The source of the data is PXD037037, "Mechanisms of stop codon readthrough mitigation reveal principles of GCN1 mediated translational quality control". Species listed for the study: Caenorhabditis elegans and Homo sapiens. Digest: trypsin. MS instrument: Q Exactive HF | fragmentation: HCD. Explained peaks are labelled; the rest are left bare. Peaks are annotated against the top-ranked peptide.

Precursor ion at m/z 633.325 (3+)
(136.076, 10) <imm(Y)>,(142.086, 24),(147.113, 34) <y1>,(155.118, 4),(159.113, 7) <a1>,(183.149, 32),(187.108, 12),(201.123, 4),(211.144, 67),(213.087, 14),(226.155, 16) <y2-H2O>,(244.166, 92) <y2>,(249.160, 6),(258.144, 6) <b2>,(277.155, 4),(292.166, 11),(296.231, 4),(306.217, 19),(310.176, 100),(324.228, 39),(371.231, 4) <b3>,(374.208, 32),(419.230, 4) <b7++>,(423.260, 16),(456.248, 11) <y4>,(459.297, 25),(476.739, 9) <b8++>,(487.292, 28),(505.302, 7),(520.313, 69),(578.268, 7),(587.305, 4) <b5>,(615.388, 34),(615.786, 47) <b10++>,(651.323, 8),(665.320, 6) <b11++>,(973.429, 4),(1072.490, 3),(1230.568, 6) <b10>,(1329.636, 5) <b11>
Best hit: K(cm)ALSELHDYDVIPDPK (confidence 75%); anything else (confidence 25%)
Precursor neutral mass: 1896.953 Da